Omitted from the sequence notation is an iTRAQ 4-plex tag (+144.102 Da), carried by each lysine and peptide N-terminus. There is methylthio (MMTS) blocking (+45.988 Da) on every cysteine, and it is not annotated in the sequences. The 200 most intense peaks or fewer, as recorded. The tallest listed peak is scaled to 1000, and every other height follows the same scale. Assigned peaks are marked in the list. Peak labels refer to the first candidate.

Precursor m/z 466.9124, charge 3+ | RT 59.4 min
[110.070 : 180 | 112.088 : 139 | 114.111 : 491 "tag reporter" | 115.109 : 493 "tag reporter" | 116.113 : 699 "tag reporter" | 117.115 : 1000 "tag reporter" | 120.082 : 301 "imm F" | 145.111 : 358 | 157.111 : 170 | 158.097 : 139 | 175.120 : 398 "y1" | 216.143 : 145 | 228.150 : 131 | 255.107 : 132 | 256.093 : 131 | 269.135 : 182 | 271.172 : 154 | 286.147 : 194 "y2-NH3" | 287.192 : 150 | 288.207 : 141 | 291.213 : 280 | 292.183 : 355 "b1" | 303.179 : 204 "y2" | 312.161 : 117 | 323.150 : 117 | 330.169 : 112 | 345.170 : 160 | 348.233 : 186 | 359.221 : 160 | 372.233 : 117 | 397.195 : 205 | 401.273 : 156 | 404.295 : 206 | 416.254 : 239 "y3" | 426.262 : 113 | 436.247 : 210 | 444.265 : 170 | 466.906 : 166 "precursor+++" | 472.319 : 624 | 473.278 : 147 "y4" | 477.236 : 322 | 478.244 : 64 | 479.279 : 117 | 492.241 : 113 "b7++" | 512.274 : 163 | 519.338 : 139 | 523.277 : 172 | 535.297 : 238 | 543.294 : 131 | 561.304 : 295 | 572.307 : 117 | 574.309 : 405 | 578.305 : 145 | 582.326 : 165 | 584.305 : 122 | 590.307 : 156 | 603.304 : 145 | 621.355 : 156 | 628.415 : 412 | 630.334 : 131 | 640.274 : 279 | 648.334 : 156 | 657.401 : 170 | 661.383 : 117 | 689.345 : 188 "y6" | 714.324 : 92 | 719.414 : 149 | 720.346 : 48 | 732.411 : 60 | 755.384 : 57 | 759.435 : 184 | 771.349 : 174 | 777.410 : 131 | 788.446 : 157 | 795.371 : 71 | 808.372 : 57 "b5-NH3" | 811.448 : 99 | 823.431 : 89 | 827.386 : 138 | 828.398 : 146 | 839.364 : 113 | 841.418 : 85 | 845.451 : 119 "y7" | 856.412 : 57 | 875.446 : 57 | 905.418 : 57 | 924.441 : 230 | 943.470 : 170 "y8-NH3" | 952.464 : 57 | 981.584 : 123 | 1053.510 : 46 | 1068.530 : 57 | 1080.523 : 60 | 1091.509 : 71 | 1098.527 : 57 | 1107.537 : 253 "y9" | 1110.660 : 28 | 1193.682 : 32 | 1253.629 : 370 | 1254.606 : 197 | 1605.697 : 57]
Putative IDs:
1. FFDRDTGLQR | very high, 99%
Calculated monoisotopic mass: 1397.7173 Da; Bond coverage: 7 of 9; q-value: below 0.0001; Protein: Response regulator (DN052_09050, A0A2W1KFQ8); Species: Acidithiobacillus ferrooxidans; Neutral mass: 1397.715 Da

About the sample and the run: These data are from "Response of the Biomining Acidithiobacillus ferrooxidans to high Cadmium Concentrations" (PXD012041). Species: Acidithiobacillus ferrooxidans ATCC 53993. Conditions of this sample: strain: ATCC 53993; material: cells; itraq mix: control (114), adapted to 100 mM CdSO4 (115), 60 min shock in 75 mM CdSO4 (116). Digestion enzyme: trypsin. Instrument of acquisition: TripleTOF 5600.